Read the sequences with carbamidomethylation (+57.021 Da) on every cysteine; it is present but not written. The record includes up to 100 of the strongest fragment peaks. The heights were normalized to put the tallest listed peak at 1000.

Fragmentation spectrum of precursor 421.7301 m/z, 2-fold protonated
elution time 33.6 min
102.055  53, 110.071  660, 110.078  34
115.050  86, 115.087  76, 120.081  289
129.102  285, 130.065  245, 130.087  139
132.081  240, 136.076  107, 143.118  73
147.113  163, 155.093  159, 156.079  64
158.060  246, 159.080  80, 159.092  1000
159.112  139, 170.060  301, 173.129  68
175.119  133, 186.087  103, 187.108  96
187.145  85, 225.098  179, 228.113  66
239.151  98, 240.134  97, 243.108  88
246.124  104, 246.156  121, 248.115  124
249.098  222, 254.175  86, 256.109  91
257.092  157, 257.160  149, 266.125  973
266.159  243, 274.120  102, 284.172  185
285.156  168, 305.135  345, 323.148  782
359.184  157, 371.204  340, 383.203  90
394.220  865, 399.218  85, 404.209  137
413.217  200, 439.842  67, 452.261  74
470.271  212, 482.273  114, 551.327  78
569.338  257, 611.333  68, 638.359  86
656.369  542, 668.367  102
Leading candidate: WSVVSHK
Certainty: 99%
Not ruled out: -
Modified residues: none
Chemical formula: C39H59N11O10
Theoretical neutral mass: 841.4446 Da
Mass error: +1.2 ppm
Matched intensity: 37%
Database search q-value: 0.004
Protein's organism: Mus musculus
Precursor neutral mass: 841.446 Da
Termini: one end was not made by the enzyme
Assigned peaks: 110.071 = immonium H, 129.102 = y1-18, 130.087 = y1-17, 147.113 = y1, 159.092 = immonium W, 246.124 = a2, 256.109 = b2-18, 266.159 = y2-18, 274.120 = b2, 284.172 = y2, 371.204 = y3, 413.217 = parent-17^2, 452.261 = y4-18, 470.271 = y4, 551.327 = y5-18, 569.338 = y5, 638.359 = y6-18, 656.369 = y6

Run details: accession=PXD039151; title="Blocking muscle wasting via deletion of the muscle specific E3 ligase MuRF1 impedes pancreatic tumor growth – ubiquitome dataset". Species: Mus musculus. Sample details: material: tibialis anterior muscle (pooled); extract: diGly (K-ε-GG) ubiquitin remnant peptide enrichment. Peptides were produced with trypsin as the protease. Acquisition: HCD on Orbitrap Fusion Lumos.